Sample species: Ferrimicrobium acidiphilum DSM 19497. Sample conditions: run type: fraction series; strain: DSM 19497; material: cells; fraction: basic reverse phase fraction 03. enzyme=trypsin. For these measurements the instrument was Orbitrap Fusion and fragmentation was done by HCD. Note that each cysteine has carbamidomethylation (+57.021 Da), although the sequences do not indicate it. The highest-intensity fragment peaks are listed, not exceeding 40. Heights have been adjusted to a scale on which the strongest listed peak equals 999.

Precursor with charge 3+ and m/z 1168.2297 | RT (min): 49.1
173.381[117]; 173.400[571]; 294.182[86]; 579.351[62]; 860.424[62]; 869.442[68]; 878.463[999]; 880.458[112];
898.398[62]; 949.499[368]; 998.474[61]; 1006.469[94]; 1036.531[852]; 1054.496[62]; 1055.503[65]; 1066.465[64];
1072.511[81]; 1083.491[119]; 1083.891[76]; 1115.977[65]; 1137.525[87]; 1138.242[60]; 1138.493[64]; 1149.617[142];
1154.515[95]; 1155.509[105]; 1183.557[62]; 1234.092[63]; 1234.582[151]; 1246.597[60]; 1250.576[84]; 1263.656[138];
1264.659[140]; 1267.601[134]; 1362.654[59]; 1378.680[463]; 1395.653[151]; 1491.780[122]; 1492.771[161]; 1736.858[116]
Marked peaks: 294.182: y2 | 579.351: y5 | 860.424: y16-NH3++ | 878.463: y8 | 898.398: b8 | 949.499: y9 | 1036.531: y10 | 1066.465: b10-NH3 | 1083.491: b10 | 1149.617: y11 | 1154.515: b11 | 1155.509: b11 isotope | 1250.576: b12-NH3 | 1263.656: y12 | 1264.659: y12 isotope | 1267.601: b12 | 1378.680: y13 | 1395.653: b13 | 1491.780: y14 | 1492.771: y14 isotope | 1736.858: y16
Interpretation: YFSNAN[Deamidated]SLNAALQSGQVNMIDNLSAPSDATLFK
Certainty: 0.45
Other candidates: YFSN[Deamidated]ANSLNAALQSGQVNMIDNLSAPSDATLFK (0.35)
The doubt is over which residue is modified.
Measured neutral mass: 3501.667 Da